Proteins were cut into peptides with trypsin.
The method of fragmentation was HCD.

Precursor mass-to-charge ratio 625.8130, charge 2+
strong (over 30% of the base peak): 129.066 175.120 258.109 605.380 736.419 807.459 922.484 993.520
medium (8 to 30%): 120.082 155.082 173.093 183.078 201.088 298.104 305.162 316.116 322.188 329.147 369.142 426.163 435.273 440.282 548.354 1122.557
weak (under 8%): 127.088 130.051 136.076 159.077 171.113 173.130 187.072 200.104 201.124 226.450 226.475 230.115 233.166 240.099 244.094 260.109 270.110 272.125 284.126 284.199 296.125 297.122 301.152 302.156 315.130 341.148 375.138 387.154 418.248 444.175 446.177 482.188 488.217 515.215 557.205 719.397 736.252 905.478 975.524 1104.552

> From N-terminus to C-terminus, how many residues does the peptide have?
12 residues in total.

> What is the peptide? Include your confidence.
GAEADAMGLLFR [99%]

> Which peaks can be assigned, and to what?
129.066: b2
605.380: y5
922.484: y8
807.459: y7
993.520: y9
736.419: y6
258.109: b3
175.120: y1
322.188: y2
435.273: y3
201.088: int. AE
298.104: int. EAD-H2O
173.093: int. AE-CO
1122.557: y10
426.163: b5-H2O
316.116: int. EAD
329.147: b4
548.354: y4
183.078: int. AE-H2O
120.082: F immonium
305.162: y2-NH3
418.248: y3-NH3
230.115: a3
187.072: int. AD
444.175: b5
272.125: int. AEA
1104.552: y10-H2O
302.156: int. MGL
284.199: int. GLL
387.154: int. AEAD
301.152: a4
719.397: y6-NH3
171.113: int. GL
240.099: b3-H2O
515.215: b6
159.077: int. AD-CO
260.109: int. AMG

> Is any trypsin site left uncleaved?
None present.

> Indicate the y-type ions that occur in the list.
y1, y2, y3, y4, y5, y6, y7, y8, y9 and y10.

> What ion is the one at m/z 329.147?
The ion observed at m/z 329.147 is b4. It represents the first 4 residues (GAEA), charge 1+.